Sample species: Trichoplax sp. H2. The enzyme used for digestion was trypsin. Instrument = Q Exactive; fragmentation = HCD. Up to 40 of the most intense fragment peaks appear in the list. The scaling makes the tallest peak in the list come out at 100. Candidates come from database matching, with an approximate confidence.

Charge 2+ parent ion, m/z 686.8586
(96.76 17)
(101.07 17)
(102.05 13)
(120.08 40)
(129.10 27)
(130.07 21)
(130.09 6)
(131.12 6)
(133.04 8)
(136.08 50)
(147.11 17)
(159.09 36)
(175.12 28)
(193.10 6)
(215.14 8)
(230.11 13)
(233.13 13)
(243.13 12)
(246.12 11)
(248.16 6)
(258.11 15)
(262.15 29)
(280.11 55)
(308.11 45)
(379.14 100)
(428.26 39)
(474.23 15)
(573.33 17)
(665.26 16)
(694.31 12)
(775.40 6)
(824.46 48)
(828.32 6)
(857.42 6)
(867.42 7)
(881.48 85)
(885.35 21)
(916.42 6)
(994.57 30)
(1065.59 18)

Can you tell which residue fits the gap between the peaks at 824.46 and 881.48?
That is a gap of 57.02, so it matches glycine (G) (residue mass 57.02).

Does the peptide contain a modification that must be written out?
Yes. Reportable: carbamidomethylation on C1.

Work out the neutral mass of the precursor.
Using (m/z − 1.00728) × 2, the mass is 1371.703 Da.

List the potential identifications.
C(+57.02)FALGPGLEPGVR - 0.99

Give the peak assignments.
102.05	immonium E
120.08	immonium F
133.04	a1
175.12	y1
215.14	int. LE-CO
243.13	int. LE
280.11	a2
308.11	b2
379.14	b3
428.26	y4
824.46	y8
881.48	y9
994.57	y10

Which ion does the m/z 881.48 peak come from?
At m/z 881.48: y9, corresponding to the last 9 residues (GPGLEPGVR), charge 1+.

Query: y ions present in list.
y1, y4, y8, y9 and y10.

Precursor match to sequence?
The calculated m/z is 686.8557, so the error is +4.2 ppm.